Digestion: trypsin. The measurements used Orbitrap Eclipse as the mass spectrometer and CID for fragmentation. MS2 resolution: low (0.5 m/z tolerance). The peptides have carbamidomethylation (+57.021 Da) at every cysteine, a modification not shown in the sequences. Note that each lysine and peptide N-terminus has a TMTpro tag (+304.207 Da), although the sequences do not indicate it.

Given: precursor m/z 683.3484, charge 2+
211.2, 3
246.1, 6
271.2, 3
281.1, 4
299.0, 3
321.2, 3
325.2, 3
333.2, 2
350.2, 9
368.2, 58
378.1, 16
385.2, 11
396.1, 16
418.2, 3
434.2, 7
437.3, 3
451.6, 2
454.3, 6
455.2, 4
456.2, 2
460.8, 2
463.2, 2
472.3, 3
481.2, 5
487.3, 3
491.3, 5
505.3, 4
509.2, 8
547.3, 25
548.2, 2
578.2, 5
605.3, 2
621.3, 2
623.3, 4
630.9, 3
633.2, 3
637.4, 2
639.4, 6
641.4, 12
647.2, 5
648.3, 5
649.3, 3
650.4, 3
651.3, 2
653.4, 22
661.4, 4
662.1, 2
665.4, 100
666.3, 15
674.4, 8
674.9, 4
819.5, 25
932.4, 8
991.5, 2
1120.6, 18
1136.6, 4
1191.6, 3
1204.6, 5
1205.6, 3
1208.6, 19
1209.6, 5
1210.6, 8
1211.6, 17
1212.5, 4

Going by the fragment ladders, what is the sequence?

The neutral mass of the precursor (m/z 683.3484, 2+) is 1364.682 Da.

y ions read from the C-terminal end; the starting point is water plus a proton (19.018):
y2 246.1: +227.1 = perhaps A + R, or L/I + N, or Q + V (order unknown)
y(n) 547.3: +301.2 = perhaps D + W (order unknown)
y(n) 932.4: +385.1 = an unresolved gap
Gap from the last y ion to MH+: 433.3 = E with the terminal +304.21

b-ion series, N-terminus onward, starting at 1.007 (a proton):
b1 434.2: +433.2 = E with the terminal +304.21
b2 505.3: +71.1 = A
b3 633.2: +127.9 = Q
b(n) 819.5: +186.3 = perhaps W, or A + D, or E + G, or S + V (order unknown)
b(n) 991.5: +172.0 = perhaps A + T, or D + G (order unknown)
b(n) 1120.6: +129.1 = E
b(n) 1191.6: +71.0 = A
How far from the last b ion to MH+ minus water? 156.1 = R

Result: EAQ<gap 186.3><gap 172.0>EAR, incomplete where a mass is shown.

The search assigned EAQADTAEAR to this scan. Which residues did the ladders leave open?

AD accounts for the 186.3 gap (calc. 186.064).
TA accounts for the 172.0 gap (calc. 172.085).
Whole peptide: calculated 1364.686 Da, measured 1364.682.

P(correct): 99%
Annotation:
- y2, 246.1
- b1, 434.2
- b2-H2O, 487.3
- b2, 505.3
- y5, 547.3
- y5 M+1, 548.2
- a3, 605.3
- b3, 633.2
- prec-H2O²⁺, 674.4
- b5, 819.5
- y9, 932.4
- b7, 991.5
- b8, 1120.6
- b9, 1191.6